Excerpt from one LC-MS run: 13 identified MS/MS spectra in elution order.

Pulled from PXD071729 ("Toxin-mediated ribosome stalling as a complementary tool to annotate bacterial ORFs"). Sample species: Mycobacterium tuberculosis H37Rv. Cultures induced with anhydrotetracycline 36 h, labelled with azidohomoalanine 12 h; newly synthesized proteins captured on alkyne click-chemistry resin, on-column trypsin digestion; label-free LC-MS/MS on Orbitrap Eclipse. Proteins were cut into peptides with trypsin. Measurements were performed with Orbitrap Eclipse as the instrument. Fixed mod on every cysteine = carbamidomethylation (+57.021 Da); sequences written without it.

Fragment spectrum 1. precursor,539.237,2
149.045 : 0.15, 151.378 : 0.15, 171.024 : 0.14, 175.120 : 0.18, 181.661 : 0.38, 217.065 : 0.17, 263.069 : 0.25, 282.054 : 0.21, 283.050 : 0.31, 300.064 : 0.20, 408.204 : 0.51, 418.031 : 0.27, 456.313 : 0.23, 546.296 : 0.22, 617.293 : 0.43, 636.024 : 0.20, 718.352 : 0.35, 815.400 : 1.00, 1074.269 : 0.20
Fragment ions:
175.120 → y1
546.296 → y5
718.352 → y7
815.400 → y8
408.204 → y8^2+
263.069 → b2
Top candidate: M[Oxidation]DPGDSGQVR - 90%
Theoretical neutral mass: 1076.4557 Da
Intensity explained: 45%

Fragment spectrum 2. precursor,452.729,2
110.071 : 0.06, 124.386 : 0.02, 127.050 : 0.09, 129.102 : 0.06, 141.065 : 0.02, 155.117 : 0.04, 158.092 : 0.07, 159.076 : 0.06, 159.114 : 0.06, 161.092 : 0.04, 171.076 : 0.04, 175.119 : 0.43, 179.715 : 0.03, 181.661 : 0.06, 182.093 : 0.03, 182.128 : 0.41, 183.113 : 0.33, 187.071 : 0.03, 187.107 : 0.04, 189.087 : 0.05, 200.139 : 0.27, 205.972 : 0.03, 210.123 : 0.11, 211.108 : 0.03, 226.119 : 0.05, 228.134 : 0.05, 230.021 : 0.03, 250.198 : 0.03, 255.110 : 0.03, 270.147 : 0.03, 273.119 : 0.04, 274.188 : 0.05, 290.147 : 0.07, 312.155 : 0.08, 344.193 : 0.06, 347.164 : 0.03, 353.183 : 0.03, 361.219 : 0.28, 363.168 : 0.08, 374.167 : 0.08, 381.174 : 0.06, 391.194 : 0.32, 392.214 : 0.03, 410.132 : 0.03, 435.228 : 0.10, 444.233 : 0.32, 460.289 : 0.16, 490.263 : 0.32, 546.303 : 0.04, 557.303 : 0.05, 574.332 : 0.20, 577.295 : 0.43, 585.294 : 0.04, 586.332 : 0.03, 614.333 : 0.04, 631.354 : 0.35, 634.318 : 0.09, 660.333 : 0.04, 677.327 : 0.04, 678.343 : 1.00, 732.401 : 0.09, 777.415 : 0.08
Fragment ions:
175.119 → y1
274.188 → y2
361.219 → y3
460.289 → y4
574.332 → y5
631.354 → y6
732.401 → y7
158.092 → y1-NH3
344.193 → y3-NH3
557.303 → y5-NH3
255.110 → TGN-H2O internal
273.119 → TGN internal
Top candidate: GDTGNVSVR - 99%
Theoretical neutral mass: 903.4410 Da
Intensity explained: 25%
Further peaks fit a co-eluting peptide: QVTSVTDR, 2+, precursor 453.24. Ions: b2 228.134, y2 290.147, y3 391.194, y4 490.263, y5 577.295, y6 678.343, y7 777.415

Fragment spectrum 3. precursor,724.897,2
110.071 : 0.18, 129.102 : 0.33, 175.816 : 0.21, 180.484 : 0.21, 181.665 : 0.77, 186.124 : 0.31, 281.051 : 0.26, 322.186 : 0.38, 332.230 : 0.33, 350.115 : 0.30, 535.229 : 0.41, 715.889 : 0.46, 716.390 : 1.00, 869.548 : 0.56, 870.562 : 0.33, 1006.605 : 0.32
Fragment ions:
332.230 → y3
869.548 → y8
1006.605 → y9
129.102 → y1-H2O
715.889 → prec-H2O^2+
716.390 → prec-NH3^2+
186.124 → GK internal
110.071 → Imm-H
Top candidate: QNAEHPIEVVGKK - 90%
Theoretical neutral mass: 1447.7783 Da
Intensity explained: 55%

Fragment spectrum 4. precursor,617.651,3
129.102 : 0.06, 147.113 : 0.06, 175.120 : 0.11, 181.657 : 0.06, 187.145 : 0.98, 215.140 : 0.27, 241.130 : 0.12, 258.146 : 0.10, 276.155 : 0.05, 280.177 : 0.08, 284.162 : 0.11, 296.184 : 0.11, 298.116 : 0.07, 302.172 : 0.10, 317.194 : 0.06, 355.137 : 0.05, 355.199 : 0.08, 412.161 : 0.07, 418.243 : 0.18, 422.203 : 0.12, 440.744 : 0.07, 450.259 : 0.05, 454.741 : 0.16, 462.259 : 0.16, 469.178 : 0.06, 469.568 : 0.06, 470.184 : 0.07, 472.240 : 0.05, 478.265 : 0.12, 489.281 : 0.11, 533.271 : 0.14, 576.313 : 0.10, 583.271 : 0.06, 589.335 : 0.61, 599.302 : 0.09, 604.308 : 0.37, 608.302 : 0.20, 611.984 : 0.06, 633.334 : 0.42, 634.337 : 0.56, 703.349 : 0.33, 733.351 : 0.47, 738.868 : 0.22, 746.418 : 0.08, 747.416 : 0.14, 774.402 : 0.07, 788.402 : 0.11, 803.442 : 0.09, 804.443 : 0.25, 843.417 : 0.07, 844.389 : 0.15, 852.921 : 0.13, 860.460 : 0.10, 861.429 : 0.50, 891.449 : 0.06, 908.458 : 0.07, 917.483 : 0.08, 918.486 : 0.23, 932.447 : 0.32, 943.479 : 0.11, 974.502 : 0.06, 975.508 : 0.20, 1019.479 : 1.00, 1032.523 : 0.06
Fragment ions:
147.113 → y1
276.155 → y2
943.479 → y9
472.240 → y9^2+
454.741 → b7^2+
703.349 → b12^2+
738.868 → b13^2+
788.402 → b14^2+
852.921 → b15^2+
129.102 → y1-H2O
258.146 → y2-H2O
296.184 → b2-NH3
891.449 → b7-NH3
611.984 → prec-NH3^3+
Top candidate: RREESLHPVGEDAVEK - 90%
Theoretical neutral mass: 1849.9282 Da
Intensity explained: 14%

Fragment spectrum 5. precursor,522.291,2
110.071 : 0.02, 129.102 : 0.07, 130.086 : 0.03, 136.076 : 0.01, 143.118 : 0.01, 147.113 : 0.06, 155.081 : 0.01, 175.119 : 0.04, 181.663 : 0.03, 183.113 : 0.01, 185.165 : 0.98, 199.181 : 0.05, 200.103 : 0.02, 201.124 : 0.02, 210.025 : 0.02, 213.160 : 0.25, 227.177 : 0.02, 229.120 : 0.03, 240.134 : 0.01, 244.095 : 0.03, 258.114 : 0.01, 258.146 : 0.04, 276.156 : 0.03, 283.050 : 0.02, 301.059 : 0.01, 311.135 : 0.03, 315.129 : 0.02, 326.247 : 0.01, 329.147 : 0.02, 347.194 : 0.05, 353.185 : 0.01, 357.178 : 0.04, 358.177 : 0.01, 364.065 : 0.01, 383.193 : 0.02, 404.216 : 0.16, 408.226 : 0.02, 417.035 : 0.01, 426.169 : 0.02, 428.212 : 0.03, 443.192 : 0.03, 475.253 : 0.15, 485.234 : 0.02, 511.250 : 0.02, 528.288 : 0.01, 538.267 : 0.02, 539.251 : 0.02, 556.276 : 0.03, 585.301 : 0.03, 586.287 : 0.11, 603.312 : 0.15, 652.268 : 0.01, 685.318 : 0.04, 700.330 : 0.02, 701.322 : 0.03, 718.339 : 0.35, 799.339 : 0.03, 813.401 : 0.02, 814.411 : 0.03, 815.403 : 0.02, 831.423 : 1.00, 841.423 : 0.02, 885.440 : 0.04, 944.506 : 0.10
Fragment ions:
147.113 → y1
276.156 → y2
347.194 → y3
404.216 → y4
475.253 → y5
603.312 → y6
718.339 → y7
831.423 → y8
944.506 → y9
213.160 → b2
326.247 → b3
129.102 → y1-H2O
130.086 → y1-NH3
258.146 → y2-H2O
585.301 → y6-H2O
586.287 → y6-NH3
700.330 → y7-H2O
185.165 → a2
199.181 → IL-CO internal
200.103 → QA internal
201.124 → LD-CO internal
227.177 → IL internal
229.120 → LD internal
244.095 → DQ internal
315.129 → DQA internal
329.147 → AGAE internal
357.178 → LDQ internal
Top candidate: VILDQAGAEK - 99%
Theoretical neutral mass: 1042.5659 Da
Intensity explained: 83%

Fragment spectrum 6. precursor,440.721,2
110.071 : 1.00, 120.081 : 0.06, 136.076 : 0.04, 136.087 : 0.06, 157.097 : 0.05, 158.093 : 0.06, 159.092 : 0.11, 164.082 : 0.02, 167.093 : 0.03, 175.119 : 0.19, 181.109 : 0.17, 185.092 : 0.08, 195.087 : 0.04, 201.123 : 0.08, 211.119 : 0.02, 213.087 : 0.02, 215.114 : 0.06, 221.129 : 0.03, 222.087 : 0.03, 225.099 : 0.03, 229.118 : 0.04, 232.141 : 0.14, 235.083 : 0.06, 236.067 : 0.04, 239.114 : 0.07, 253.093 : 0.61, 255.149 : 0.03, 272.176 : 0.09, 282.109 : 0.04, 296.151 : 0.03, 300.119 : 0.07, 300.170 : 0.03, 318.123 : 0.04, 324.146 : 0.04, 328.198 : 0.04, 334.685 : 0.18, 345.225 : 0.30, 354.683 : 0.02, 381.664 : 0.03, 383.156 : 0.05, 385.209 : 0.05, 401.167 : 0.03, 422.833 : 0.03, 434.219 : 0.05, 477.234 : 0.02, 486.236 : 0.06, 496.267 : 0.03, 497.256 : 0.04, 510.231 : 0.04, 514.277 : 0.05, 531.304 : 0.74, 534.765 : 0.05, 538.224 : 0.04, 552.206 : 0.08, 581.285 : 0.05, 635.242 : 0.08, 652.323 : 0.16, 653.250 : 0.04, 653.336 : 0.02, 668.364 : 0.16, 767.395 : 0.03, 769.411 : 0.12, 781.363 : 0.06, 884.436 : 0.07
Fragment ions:
175.119 → y1
434.219 → y3
581.285 → y4
652.323 → y5
781.363 → y6
229.118 → b2
158.093 → y1-NH3
318.123 → y2-NH3
201.123 → a2
120.081 → Imm-F
Top candidate: VEAFVCR - 90%
Theoretical neutral mass: 879.4273 Da
Intensity explained: 13%
Further peaks fit a co-eluting peptide: HDPSDTHWLGR, 3+, precursor 440.87. Ions: y2 232.141, b2 253.093, y3 345.225, y4 531.304, b5 552.206, b6 653.250, y5 668.364, y6 769.411, y7 884.436

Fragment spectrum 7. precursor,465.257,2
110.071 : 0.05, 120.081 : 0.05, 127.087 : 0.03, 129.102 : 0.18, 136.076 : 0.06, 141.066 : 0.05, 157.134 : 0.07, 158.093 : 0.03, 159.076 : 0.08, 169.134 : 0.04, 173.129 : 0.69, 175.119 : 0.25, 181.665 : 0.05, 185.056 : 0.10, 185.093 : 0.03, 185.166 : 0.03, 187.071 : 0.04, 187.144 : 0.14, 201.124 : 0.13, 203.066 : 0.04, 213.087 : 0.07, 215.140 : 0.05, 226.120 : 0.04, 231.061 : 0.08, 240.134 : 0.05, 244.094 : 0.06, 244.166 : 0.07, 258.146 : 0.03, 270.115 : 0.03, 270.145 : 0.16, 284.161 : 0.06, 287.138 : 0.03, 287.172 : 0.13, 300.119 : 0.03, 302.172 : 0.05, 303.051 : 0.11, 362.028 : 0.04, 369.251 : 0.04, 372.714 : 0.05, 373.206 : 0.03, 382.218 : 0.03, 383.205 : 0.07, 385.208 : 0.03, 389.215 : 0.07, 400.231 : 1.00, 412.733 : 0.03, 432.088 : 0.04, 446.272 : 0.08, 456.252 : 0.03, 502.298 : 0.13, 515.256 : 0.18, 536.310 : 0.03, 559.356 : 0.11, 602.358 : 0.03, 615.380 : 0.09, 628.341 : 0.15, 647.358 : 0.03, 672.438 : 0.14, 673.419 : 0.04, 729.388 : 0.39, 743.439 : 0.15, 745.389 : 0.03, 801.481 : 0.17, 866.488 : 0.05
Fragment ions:
175.119 → y1
400.231 → y3
515.256 → y4
628.341 → y5
729.388 → y6
201.124 → b2
302.172 → b3
158.093 → y1-NH3
382.218 → y3-H2O
383.205 → y3-NH3
412.733 → y7-H2O^2+
284.161 → b3-H2O
173.129 → a2
456.252 → prec-H2O^2+
185.093 → DP-CO internal
187.144 → LT-CO internal
213.087 → DP internal
215.140 → LT internal
226.120 → PQ internal
Top candidate: SLTLDPQR - 98%
Theoretical neutral mass: 928.4978 Da
Intensity explained: 53%
Further peaks fit a co-eluting peptide: KEILGLTR, 2+, precursor 465.29. Ions: b2 258.146, y4 446.272, y5 559.356, y6 672.438, y7 801.481

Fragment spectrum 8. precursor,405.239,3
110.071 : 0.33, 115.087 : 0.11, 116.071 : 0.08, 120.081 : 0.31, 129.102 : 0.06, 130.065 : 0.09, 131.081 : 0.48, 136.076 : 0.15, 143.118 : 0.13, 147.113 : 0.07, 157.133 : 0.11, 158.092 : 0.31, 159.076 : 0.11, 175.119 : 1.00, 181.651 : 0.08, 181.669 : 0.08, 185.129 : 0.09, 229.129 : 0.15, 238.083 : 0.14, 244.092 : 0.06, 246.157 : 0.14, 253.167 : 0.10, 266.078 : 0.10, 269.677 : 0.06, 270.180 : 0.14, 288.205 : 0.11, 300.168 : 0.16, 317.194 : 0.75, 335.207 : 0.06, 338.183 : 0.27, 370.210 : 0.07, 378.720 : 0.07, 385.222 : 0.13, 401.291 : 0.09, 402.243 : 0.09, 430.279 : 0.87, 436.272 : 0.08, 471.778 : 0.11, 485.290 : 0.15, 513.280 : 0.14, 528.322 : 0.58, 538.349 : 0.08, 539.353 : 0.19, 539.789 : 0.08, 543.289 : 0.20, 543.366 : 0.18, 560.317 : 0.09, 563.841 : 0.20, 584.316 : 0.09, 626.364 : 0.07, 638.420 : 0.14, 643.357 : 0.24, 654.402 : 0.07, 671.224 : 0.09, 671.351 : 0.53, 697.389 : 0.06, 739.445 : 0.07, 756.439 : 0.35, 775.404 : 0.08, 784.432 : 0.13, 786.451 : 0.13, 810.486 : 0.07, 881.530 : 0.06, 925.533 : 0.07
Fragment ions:
175.119 → y1
246.157 → y2
317.194 → y3
430.279 → y4
543.366 → y5
786.451 → y7
471.778 → y8^2+
528.322 → y9^2+
563.841 → y10^2+
159.076 → b2
543.289 → b5
671.351 → b6
784.432 → b7
158.092 → y1-NH3
229.129 → y2-NH3
300.168 → y3-NH3
654.402 → y6-NH3
925.533 → y8-NH3
131.081 → a2
643.357 → a6
756.439 → a7
157.133 → AL-CO internal
185.129 → AL internal
244.092 → DQ internal
385.222 → LRD internal
513.280 → LRDQ internal
Top candidate: SALRDQLLAAR - 99%
Theoretical neutral mass: 1212.6939 Da
Intensity explained: 64%

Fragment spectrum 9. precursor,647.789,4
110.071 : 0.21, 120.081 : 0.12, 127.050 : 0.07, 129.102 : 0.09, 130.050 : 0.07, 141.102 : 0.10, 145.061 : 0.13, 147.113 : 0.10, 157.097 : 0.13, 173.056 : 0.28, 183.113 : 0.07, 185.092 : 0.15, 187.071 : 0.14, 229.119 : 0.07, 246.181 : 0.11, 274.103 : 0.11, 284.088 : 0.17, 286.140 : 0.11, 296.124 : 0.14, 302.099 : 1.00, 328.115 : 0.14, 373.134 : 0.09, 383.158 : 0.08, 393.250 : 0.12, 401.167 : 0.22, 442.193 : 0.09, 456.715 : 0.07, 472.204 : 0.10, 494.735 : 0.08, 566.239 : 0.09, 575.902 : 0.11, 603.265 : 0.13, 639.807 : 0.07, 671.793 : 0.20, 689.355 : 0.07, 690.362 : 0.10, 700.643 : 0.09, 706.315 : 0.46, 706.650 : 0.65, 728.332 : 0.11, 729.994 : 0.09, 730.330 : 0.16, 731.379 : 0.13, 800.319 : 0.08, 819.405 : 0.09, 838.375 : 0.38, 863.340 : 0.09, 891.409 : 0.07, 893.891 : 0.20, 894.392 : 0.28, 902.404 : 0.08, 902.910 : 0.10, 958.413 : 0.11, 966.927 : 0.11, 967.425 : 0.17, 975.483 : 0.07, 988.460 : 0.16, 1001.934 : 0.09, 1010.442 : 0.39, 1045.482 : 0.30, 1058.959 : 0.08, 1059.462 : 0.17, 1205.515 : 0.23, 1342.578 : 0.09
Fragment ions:
147.113 → y1
246.181 → y2
393.250 → y3
731.379 → y7
891.409 → y8
988.460 → y9
494.735 → y9^2+
1045.482 → y10
1205.515 → y11
603.265 → y11^2+
1342.578 → y12
671.793 → y12^2+
728.332 → y13^2+
838.375 → y15^2+
902.404 → y16^2+
966.927 → y17^2+
1010.442 → y18^2+
1058.959 → y19^2+
706.315 → y19^3+
729.994 → y20^3+
173.056 → b2
302.099 → b3
401.167 → b4
472.204 → b5
129.102 → y1-H2O
893.891 → y16-NH3^2+
958.413 → y17-NH3^2+
1001.934 → y18-NH3^2+
284.088 → b3-H2O
383.158 → b4-H2O
145.061 → a2
274.103 → a3
157.097 → PS-CO internal
185.092 → PS internal
187.071 → GE internal
229.119 → EV internal
286.140 → GEV internal
442.193 → PSEQ internal
110.071 → Imm-H
120.081 → Imm-F
706.650 → y19^3+ 13C
730.330 → y20^3+ 13C
894.392 → y16-NH3^2+ 13C
902.910 → y16^2+ 13C
967.425 → y17^2+ 13C
1059.462 → y19^2+ 13C
Top candidate: DGEVAPSEQGYLHCGPCGSGHFVK - 99%
Theoretical neutral mass: 2587.1220 Da
Intensity explained: 84%

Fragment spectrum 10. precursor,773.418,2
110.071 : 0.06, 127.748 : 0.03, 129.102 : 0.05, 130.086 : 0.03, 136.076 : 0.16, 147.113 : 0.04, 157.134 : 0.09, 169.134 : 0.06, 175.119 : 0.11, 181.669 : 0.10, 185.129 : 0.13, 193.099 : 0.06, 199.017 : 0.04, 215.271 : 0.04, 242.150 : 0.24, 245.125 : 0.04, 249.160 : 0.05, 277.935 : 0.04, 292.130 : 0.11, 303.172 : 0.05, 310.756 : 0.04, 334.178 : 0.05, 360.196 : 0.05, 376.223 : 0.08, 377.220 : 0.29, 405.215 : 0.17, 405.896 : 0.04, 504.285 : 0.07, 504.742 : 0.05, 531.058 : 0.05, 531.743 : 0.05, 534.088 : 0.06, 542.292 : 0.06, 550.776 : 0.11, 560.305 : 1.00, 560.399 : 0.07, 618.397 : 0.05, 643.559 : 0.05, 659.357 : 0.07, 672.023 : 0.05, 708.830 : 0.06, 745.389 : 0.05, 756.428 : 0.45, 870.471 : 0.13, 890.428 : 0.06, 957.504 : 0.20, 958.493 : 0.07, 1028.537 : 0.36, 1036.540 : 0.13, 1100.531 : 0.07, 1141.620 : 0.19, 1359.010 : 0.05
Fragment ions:
147.113 → y1
376.223 → y4
560.305 → y6
756.428 → y8
870.471 → y9
957.504 → y10
1028.537 → y11
1141.620 → y12
185.129 → b2
242.150 → b3
405.215 → b4
129.102 → y1-H2O
130.086 → y1-NH3
542.292 → y6-H2O
157.134 → a2
377.220 → a4
292.130 → AGY internal
334.178 → GYI internal
136.076 → Imm-Y
Top candidate: LAGYIASNPVPSTGAK - 99%
Theoretical neutral mass: 1544.8199 Da
Intensity explained: 66%

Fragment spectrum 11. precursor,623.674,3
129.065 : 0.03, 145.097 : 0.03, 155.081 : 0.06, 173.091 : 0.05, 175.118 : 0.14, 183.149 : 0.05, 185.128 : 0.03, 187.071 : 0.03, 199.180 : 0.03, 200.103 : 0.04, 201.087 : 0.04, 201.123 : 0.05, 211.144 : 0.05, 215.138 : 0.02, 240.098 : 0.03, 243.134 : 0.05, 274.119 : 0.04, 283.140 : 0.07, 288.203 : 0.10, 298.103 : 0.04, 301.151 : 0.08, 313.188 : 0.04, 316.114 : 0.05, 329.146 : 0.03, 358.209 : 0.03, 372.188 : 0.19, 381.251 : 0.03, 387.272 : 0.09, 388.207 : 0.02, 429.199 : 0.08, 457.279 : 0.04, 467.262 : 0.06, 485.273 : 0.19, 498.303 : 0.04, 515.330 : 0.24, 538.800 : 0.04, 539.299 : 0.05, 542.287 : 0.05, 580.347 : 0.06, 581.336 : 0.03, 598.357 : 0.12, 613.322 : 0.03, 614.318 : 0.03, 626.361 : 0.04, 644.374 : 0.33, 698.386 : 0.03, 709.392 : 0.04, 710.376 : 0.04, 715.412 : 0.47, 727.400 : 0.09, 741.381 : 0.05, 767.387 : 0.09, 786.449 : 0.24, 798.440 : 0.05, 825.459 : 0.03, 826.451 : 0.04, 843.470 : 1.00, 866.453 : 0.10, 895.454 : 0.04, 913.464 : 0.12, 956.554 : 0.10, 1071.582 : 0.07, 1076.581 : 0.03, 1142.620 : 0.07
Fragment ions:
175.118 → y1
288.203 → y2
387.272 → y3
515.330 → y4
644.374 → y5
715.412 → y6
358.209 → y6^2+
786.449 → y7
843.470 → y8
956.554 → y9
1071.582 → y10
1142.620 → y11
173.091 → b2
301.151 → b3
372.188 → b4
485.273 → b5
598.357 → b6
727.400 → b7
798.440 → b8
913.464 → b9
498.303 → y4-NH3
626.361 → y5-H2O
698.386 → y6-NH3
825.459 → y8-H2O
826.451 → y8-NH3
155.081 → b2-H2O
283.140 → b3-H2O
467.262 → b5-H2O
580.347 → b6-H2O
581.336 → b6-NH3
709.392 → b7-H2O
710.376 → b7-NH3
895.454 → b9-H2O
145.097 → a2
457.279 → a5
129.065 → GA internal
185.128 → AL internal
187.071 → AD internal
200.103 → QA internal
201.087 → EA internal
215.138 → LE-CO internal
243.134 → LE internal
298.103 → EAD-H2O internal
313.188 → QAL internal
316.114 → EAD internal
329.146 → AEQ internal
429.199 → LEAD internal
Top candidate: ATQALLEADIGAAEQVIR - 99%
Theoretical neutral mass: 1868.0003 Da
Intensity explained: 86%

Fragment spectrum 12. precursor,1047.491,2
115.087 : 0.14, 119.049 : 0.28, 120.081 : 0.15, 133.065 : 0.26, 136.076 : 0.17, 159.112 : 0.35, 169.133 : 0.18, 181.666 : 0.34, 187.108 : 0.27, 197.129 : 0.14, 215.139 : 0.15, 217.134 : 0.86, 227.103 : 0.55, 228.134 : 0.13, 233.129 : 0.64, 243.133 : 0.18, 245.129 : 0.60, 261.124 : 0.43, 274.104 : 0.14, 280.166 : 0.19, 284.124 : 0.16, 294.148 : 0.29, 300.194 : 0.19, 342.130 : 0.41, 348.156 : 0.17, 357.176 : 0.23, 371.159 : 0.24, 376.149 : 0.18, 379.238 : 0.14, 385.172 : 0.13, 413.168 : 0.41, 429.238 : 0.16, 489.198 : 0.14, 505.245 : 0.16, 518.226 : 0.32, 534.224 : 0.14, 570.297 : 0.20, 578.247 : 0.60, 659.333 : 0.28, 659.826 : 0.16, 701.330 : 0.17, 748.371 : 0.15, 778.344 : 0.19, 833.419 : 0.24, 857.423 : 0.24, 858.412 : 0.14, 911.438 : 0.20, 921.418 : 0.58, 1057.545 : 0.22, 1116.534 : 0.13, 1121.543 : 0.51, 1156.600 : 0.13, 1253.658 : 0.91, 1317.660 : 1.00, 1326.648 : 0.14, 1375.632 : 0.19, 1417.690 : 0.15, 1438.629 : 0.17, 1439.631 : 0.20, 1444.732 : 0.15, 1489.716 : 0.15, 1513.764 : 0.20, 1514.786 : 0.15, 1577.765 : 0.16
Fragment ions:
578.247 → y5
833.419 → y7
1438.629 → y12
187.108 → b2
300.194 → b3
429.238 → b4
1417.690 → b12
159.112 → a2
120.081 → Imm-F
1439.631 → y12 13C
Top candidate: SVIENIDDDIM[Oxidation]RVPEDAF - 90%
Theoretical neutral mass: 2092.9623 Da
Intensity explained: 14%
Further peaks fit a co-eluting peptide: SGEPFPYPVTVGYMYIM[Oxidation]K, 2+, precursor 1048.00. Ions: b3 274.104, y2 294.148, b4 371.159, b5 518.226, y4 570.297, b7 778.344, y9 1121.543, y11 1317.660

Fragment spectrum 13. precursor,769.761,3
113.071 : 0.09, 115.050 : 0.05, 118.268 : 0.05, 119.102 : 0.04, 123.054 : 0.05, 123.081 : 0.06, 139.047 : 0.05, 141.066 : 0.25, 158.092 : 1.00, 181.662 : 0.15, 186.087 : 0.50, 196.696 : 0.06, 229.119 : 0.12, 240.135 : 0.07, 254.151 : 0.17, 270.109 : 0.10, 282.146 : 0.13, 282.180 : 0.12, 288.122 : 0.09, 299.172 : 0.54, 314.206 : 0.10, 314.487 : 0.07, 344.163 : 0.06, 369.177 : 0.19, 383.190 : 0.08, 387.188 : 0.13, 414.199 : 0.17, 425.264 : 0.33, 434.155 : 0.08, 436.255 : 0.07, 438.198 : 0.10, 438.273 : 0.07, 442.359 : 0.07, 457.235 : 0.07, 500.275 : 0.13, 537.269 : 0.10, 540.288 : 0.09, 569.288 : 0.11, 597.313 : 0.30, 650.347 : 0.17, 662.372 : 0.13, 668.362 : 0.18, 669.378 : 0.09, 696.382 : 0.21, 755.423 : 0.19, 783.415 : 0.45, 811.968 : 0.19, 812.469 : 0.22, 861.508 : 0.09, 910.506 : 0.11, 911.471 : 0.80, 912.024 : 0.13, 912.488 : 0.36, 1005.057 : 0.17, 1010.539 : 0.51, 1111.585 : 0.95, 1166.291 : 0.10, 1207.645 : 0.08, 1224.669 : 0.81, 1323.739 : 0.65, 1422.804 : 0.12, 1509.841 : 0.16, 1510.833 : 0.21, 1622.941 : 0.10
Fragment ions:
425.264 → y3
540.288 → y4
597.313 → y5
696.382 → y6
783.415 → y7
911.471 → y8
1010.539 → y9
1111.585 → y10
1224.669 → y11
1323.739 → y12
662.372 → y12^2+
1422.804 → y13
1509.841 → y14
755.423 → y14^2+
1622.941 → y15
811.968 → y15^2+
861.508 → y16^2+
912.024 → y17^2+
1005.057 → y19^2+
186.087 → b2
299.172 → b3
414.199 → b4
1207.645 → y11-NH3
282.146 → b3-NH3
158.092 → a2
229.119 → LD internal
270.109 → DAT-H2O internal
288.122 → DAT internal
314.206 → TVL internal
387.188 → DATV internal
812.469 → y15^2+ 13C
1510.833 → y14 13C
Top candidate: NALDATVLSVVLTVQSVGDHLR - 99%
Theoretical neutral mass: 2306.2594 Da
Intensity explained: 74%